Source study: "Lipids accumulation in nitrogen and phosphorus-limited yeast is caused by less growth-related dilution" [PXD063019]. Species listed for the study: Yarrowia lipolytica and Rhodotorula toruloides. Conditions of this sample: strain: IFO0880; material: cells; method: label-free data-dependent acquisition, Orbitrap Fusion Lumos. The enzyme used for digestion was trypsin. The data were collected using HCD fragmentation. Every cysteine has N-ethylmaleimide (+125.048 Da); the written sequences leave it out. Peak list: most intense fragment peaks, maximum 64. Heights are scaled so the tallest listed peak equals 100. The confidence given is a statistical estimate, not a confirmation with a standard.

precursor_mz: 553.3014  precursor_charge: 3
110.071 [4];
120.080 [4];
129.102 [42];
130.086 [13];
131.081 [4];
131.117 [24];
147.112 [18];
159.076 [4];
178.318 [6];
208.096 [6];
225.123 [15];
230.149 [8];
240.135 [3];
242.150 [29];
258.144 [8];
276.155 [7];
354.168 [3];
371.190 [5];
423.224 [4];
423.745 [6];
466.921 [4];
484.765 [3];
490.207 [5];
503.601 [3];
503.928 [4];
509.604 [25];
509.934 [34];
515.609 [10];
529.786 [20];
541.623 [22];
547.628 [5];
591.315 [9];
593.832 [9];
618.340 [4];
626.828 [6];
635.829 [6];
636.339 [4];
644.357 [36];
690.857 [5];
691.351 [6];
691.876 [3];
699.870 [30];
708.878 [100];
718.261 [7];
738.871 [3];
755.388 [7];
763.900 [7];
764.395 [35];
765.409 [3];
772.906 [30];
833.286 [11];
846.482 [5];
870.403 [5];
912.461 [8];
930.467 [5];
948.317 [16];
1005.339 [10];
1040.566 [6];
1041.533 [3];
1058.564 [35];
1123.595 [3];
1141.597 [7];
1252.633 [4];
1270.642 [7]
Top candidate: LQETKPDRVPAFEK
How sure: high
Modified residues: none | Theoretical neutral mass: 1656.8835 Da | Explained intensity: 65% | Bonds covered: 11 of 13 | Observed mass: 1656.882 Da | Termini: one end was not made by the enzyme | Order not fixed by the main ion series: P6-D7, P10-A11
Fragment matches: 120.080 [imm F]; 129.102 [y(1)-H2O]; 130.086 [y(1)-NH3]; 147.112 [y(1)]; 225.123 [b(2)-NH3]; 230.149 [int TK]; 242.150 [b(2)]; 258.144 [y(2)-H2O]; 276.155 [y(2)]; 354.168 [b(3)-NH3]; 371.190 [b(3)]; 423.224 [y(3)]; 423.745 [y(7)^2]; 484.765 [b(8)^2]; 515.609 [y(13)^3]; 529.786 [y(9)^2]; 547.628 [precursor-NH3^3]; 591.315 [y(5)]; 593.832 [y(10)^2]; 618.340 [b(11)^2]; 644.357 [y(11)^2]; 691.876 [b(12)^2]; 699.870 [y(12)-H2O^2]; 708.878 [y(12)^2]; 763.900 [y(13)-H2O^2]; 764.395 [y(13)-NH3^2]; 772.906 [y(13)^2]; 846.482 [y(7)]; 1041.533 [y(9)-NH3]; 1058.564 [y(9)]